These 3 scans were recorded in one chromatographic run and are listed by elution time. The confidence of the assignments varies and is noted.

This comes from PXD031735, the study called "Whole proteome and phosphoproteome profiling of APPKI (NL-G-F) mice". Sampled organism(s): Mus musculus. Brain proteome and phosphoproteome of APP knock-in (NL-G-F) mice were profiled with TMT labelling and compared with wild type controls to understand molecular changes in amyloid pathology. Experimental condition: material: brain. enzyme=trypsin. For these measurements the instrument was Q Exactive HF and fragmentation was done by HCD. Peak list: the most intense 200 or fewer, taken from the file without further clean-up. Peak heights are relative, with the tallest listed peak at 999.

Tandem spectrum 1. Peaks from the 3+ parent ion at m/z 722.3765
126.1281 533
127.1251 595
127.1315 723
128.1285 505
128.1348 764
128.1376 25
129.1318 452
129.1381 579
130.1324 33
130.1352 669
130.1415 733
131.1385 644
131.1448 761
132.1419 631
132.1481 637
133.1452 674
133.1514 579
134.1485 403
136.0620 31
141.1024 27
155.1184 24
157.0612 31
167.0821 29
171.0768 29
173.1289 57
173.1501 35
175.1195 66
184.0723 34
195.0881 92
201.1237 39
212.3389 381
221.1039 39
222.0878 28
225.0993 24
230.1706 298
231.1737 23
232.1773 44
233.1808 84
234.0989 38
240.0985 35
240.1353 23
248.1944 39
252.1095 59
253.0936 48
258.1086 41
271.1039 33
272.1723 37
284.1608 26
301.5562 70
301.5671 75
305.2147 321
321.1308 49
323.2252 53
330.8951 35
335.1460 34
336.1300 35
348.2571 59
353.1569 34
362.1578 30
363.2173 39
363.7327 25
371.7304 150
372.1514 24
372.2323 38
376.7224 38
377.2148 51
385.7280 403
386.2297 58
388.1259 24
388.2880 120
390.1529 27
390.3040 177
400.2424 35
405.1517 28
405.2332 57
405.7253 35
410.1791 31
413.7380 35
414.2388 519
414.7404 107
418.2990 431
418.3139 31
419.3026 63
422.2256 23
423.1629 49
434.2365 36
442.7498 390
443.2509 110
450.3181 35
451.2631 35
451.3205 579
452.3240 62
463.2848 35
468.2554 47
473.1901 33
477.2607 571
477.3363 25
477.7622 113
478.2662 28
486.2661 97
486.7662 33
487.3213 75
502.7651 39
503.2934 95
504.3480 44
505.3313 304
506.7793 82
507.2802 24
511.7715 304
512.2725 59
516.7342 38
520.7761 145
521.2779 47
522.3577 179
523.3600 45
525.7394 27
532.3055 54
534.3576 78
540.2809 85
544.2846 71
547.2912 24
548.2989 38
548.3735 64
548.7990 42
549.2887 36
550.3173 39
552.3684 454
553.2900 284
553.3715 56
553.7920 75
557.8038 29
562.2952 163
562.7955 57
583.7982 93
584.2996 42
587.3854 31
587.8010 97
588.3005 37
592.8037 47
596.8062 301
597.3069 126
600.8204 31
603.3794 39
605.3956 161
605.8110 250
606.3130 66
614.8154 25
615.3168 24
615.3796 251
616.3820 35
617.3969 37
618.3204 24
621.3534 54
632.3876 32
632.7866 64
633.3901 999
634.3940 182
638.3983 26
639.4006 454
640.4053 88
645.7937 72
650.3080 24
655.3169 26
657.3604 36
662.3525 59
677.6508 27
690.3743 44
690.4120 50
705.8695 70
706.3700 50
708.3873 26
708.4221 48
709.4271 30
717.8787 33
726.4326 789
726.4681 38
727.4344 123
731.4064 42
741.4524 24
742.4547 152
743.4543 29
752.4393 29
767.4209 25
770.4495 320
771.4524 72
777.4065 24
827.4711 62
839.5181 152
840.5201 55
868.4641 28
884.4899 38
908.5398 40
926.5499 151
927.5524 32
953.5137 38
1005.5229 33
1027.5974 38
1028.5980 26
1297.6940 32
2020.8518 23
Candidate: (tmtpro)-ISQHGGSS(ph)TSLSSTK(tmtpro) 50%; alternatively (tmtpro)-ISQHGGS(ph)STSLSSTK(tmtpro) 50%
Fragment matches for the leading candidate:
  451.3205 y1
  552.3684 y2
  639.4006 y3
  726.4326 y4
  839.5181 y5
  926.5499 y6
  1027.5974 y7
  418.2990 b1
  505.3313 b2
  633.3901 b3
  770.4495 b4
  385.7280 b4^2
  827.4711 b5
  414.2388 b5^2
  884.4899 b6
  442.7498 b6^2
  486.2661 b7^2
  534.3576 y2-H2O
  708.4221 y4-H2O
  908.5398 y6-H2O
  1297.6940 y11-H3PO4
  717.8787 y12-H3PO4^2
  487.3213 b2-H2O
  615.3796 b3-H2O
  752.4393 b4-H2O
  376.7224 b4-H2O^2
  377.2148 b4-NH3^2
  405.2332 b5-H2O^2
  405.7253 b5-NH3^2
  434.2365 b6-NH3^2
  953.5137 b7-H2O
  477.2607 b7-H2O^2
  520.7761 b8-H3PO4^2
  614.8154 b10-H3PO4^2
  390.3040 a1
  477.3363 a2
  605.3956 a3
  742.4547 a4
  173.1289 int SL-CO
  195.0881 int HG
  201.1237 int SL
  252.1095 int HGG
  335.1460 int SQH-H2O
  353.1569 int SQH
  410.1791 int SQHG
  305.2147 intact tag
  126.1281 reporter
  127.1251 reporter
  127.1315 reporter
  128.1285 reporter
  128.1348 reporter
  128.1376 reporter
  129.1318 reporter
  129.1381 reporter
  130.1324 reporter
  130.1352 reporter
  130.1415 reporter
  131.1385 reporter
  131.1448 reporter
  132.1419 reporter
  132.1481 reporter
  133.1452 reporter
  133.1514 reporter
  134.1485 reporter
  386.2297 b4^2 iso1
  414.7404 b5^2 iso1
  419.3026 b1 iso1
  443.2509 b6^2 iso1
  452.3240 y1 iso1
  477.7622 b7-H2O^2 iso1
  478.2662 b7-H2O^2 iso2
  486.7662 b7^2 iso1
  521.2779 b8-H3PO4^2 iso1
  553.3715 y2 iso1
  615.3168 b10-H3PO4^2 iso1
  616.3820 b3-H2O iso1
  634.3940 b3 iso1
  640.4053 y3 iso1
  709.4271 y4-H2O iso1
  727.4344 y4 iso1
  743.4543 a4 iso1
  771.4524 b4 iso1
  840.5201 y5 iso1
  927.5524 y6 iso1
  1028.5980 y7 iso1

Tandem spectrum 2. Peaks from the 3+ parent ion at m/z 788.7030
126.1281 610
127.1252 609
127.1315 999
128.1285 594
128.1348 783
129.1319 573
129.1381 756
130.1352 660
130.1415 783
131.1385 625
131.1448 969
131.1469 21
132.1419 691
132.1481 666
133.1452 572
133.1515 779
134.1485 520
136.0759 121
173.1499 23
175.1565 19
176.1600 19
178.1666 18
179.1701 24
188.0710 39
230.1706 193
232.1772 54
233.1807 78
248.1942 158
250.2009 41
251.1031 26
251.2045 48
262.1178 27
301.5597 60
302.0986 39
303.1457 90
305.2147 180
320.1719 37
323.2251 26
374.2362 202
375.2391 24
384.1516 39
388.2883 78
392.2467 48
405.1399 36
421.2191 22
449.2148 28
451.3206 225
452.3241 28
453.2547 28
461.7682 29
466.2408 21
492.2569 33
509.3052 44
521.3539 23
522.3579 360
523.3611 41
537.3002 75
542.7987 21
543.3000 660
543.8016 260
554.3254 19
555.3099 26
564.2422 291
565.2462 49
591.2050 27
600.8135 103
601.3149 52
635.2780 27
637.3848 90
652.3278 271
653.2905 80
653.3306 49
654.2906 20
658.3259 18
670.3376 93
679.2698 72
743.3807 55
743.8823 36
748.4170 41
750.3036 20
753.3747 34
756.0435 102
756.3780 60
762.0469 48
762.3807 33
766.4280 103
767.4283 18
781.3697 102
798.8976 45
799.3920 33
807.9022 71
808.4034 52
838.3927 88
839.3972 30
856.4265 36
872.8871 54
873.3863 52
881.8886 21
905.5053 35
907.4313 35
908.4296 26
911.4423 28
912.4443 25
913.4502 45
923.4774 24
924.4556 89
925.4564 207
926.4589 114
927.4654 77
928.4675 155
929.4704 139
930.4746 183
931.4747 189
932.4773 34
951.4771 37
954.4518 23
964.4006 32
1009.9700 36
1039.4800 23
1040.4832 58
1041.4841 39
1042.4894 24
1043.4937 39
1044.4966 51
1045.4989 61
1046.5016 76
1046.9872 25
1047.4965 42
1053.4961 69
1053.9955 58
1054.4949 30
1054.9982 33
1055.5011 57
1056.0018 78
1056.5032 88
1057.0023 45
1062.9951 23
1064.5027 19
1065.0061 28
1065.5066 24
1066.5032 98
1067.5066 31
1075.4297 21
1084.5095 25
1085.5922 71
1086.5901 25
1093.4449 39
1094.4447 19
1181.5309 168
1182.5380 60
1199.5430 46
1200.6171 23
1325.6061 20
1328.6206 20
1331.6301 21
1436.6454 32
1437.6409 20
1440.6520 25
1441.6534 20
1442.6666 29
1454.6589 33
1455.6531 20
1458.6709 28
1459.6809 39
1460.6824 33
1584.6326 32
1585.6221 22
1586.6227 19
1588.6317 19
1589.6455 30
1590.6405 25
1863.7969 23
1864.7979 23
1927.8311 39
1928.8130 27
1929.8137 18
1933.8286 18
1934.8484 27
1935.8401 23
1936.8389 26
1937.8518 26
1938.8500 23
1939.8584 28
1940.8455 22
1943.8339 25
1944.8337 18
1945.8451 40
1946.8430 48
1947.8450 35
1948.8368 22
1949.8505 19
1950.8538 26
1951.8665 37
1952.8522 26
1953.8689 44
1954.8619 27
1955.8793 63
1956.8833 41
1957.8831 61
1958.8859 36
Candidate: (tmtpro)-S(ph)YDEGLDDYREDAK(tmtpro) 99%
Precursor error: +2.4 ppm
Fragment matches:
  451.3206 y1
  522.3579 y2
  637.3848 y3
  766.4280 y4
  461.7682 y5^2
  1085.5922 y6
  543.3000 y6^2
  1200.6171 y7
  600.8135 y7^2
  658.3259 y8^2
  743.3807 y10^2
  807.9022 y11^2
  635.2780 b2
  750.3036 b3
  748.4170 y4-H2O
  905.5053 y5-NH3
  453.2547 y5-NH3^2
  798.8976 y11-H2O^2
  537.3002 b2-H3PO4
  652.3278 b3-H3PO4
  781.3697 b4-H3PO4
  838.3927 b5-H3PO4
  951.4771 b6-H3PO4
  1066.5032 b7-H3PO4
  1181.5309 b8-H3PO4
  872.8871 b12-H3PO4^2
  756.0435 p-H3PO4^3
  302.0986 int DEG
  449.2148 int YRE
  564.2422 int DYRE
  136.0759 imm. Y
  305.2147 intact tag
  126.1281 reporter
  127.1252 reporter
  127.1315 reporter
  128.1285 reporter
  128.1348 reporter
  129.1319 reporter
  129.1381 reporter
  130.1352 reporter
  130.1415 reporter
  131.1385 reporter
  131.1448 reporter
  131.1469 reporter
  132.1419 reporter
  132.1481 reporter
  133.1452 reporter
  133.1515 reporter
  134.1485 reporter
  452.3241 y1 iso1
  523.3611 y2 iso1
  543.8016 y6^2 iso1
  565.2462 int DYRE iso1
  601.3149 y7^2 iso1
  653.3306 b3-H3PO4 iso1
  743.8823 y10^2 iso1
  756.3780 p-H3PO4^3 iso1
  767.4283 y4 iso1
  799.3920 y11-H2O^2 iso1
  808.4034 y11^2 iso1
  839.3972 b5-H3PO4 iso1
  873.3863 b12-H3PO4^2 iso1
  1067.5066 b7-H3PO4 iso1
  1086.5901 y6 iso1
  1182.5380 b8-H3PO4 iso1

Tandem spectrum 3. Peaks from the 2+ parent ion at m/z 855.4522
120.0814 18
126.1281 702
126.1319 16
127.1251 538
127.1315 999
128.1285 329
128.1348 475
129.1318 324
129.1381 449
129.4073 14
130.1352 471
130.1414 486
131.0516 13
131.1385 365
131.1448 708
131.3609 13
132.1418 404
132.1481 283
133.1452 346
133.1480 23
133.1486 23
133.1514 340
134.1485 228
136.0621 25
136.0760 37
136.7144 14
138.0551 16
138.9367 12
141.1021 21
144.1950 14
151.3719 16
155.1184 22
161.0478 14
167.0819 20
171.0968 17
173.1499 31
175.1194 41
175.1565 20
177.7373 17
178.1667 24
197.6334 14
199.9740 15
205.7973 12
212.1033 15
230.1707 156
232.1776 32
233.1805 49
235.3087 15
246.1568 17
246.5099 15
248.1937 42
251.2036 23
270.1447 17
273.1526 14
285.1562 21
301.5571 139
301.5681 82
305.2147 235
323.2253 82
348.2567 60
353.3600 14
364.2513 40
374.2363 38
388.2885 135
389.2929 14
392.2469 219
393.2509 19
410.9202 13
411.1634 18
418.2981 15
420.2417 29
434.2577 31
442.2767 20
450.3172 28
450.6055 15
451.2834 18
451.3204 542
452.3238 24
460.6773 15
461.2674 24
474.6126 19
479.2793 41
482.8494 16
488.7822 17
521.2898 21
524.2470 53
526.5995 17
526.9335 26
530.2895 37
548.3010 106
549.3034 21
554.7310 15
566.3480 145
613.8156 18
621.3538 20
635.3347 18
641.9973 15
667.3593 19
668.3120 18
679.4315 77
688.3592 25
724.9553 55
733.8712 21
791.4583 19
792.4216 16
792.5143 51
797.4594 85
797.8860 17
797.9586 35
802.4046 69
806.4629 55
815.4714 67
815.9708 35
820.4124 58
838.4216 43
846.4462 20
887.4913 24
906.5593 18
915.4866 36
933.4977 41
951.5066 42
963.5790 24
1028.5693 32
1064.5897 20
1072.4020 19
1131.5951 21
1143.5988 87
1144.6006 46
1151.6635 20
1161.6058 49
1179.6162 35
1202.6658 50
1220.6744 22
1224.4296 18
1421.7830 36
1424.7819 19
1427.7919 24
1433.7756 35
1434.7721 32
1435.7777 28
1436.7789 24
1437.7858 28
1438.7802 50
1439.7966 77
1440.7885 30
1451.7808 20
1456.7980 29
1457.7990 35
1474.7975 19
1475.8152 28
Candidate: (tmtpro)-SSS(ph)TGNLLDK(tmtpro) 70%; alternatively (tmtpro)-SSST(ph)GNLLDK(tmtpro) 20%; alternatively (tmtpro)-SS(ph)STGNLLDK(tmtpro) 5%
Fragment matches for the leading candidate:
  451.3204 y1
  566.3480 y2
  679.4315 y3
  792.5143 y4
  906.5593 y5
  963.5790 y6
  392.2469 b1
  479.2793 b2
  1220.6744 y9-H3PO4
  461.2674 b2-H2O
  548.3010 b3-H3PO4
  820.4124 b6-H3PO4
  933.4977 b7-H3PO4
  1161.6058 b9-H3PO4
  364.2513 a1
  451.2834 a2
  806.4629 p-H3PO4^2
  846.4462 p-H2O^2
  285.1562 int GNL
  305.2147 intact tag
  126.1281 reporter
  126.1319 reporter
  127.1251 reporter
  127.1315 reporter
  128.1285 reporter
  128.1348 reporter
  129.1318 reporter
  129.1381 reporter
  130.1352 reporter
  130.1414 reporter
  131.1385 reporter
  131.1448 reporter
  132.1418 reporter
  132.1481 reporter
  133.1452 reporter
  133.1480 reporter
  133.1486 reporter
  133.1514 reporter
  134.1485 reporter
  393.2509 b1 iso1
  452.3238 y1 iso1
  549.3034 b3-H3PO4 iso1